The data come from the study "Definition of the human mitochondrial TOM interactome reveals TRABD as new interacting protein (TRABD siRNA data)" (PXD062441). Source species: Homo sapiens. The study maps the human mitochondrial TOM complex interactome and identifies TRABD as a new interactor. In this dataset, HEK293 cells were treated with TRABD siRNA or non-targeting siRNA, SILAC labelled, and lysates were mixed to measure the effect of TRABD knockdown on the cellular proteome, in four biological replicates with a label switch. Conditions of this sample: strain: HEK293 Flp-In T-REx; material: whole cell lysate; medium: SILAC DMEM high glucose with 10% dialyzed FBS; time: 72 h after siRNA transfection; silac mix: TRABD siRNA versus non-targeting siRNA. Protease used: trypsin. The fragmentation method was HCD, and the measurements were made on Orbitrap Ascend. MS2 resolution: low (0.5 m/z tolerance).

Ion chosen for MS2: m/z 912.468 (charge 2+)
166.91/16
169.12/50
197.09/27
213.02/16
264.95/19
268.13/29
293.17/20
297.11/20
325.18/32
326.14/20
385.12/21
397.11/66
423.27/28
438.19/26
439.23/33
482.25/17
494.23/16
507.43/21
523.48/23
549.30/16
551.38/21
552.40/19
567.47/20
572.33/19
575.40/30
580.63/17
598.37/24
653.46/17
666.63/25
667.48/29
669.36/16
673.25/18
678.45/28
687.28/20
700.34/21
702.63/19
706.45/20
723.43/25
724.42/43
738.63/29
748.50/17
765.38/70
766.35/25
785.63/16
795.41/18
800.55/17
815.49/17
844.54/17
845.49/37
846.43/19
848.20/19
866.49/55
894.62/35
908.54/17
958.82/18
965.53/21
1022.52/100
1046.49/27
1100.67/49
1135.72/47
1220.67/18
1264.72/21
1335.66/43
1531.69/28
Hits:
- YEPVAEIGVGAYGTVYK(+8.01) - 99%
Modified residues: a heavy SILAC label on K17 | Elemental formula: C79[13C]6H126N16[15N]2O26 | Monoisotopic mass: 1822.9233 Da | Backbone bonds with an ion: 9 of 16 | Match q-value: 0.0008 | Protein's organism: Homo sapiens | Measured neutral mass: 1822.921 Da | Residues whose order the peaks leave open: Y1-E2, P3-V4, G10-A11, G13-K17
Identified fragments: 1022.52 y10, 866.49 y8, 1135.72 y11, 1335.66 y13, 575.40 y5, 738.63 y6, 1531.69 y15, 1264.72 y12, 965.53 y9, 293.17 b2